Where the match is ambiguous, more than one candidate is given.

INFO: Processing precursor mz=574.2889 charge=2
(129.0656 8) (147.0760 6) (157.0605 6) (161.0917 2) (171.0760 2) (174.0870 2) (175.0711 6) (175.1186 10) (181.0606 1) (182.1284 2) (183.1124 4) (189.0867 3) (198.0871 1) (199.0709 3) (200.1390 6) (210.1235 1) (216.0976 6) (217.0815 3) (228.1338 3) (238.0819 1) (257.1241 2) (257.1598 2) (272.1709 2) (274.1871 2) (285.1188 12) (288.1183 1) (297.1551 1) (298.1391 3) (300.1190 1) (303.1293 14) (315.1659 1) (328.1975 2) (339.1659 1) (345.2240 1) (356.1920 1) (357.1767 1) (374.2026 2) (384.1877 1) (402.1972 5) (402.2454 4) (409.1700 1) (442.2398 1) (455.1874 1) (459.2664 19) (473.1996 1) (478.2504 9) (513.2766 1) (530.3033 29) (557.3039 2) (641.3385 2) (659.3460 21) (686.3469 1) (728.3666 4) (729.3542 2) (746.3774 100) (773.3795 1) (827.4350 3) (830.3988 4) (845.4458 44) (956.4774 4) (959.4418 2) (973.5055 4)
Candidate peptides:
* SSQVSEAGGAVR, probability 0.99
Modifications: none
Bonds covered: 10 of 11
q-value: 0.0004
Source protein: HTH La-type RNA-binding domain-containing protein (AXG93_3932s1120, A0A176VHF9)
Organism: Marchantia polymorpha
Observed mass: 1146.563 Da
Peptide ends: one end was not made by the enzyme
Order taken from the database: none
Matched peaks: {"internal-AG": 129.0656, "a2": 147.0760, "b2-H2O": 157.0605, "b2": 175.0711, "y1": 175.1186, "internal-SE-CO": 189.0867, "internal-SQ-H2O": 198.0871, "internal-SE-H2O": 199.0709, "internal-QV-CO": 200.1390, "internal-SQ": 216.0976, "internal-SE": 217.0815, "internal-QV": 228.1338, "internal-AGGA": 257.1241, "y2-NH3": 257.1598, "y2": 274.1871, "b3-H2O": 285.1188, "internal-SEA": 288.1183, "internal-SQV-H2O": 297.1551, "b3": 303.1293, "internal-SQV": 315.1659, "y3-NH3": 328.1975, "y3": 345.2240, "a4": 374.2026, "b4-H2O": 384.1877, "b4": 402.1972, "y4": 402.2454, "y5-NH3": 442.2398, "y5": 459.2664, "y10-H2O 2+": 478.2504, "y6-NH3": 513.2766, "y6": 530.3033, "y7-H2O": 641.3385, "y7": 659.3460, "y8-H2O": 728.3666, "y8-NH3": 729.3542, "y8": 746.3774, "y9-H2O": 827.4350, "y9": 845.4458, "y10-NH3": 956.4774, "y10": 973.5055}

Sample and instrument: Origin (species): Marchantia polymorpha. Cleavage enzyme: trypsin. Acquisition: HCD on Orbitrap Exploris 480.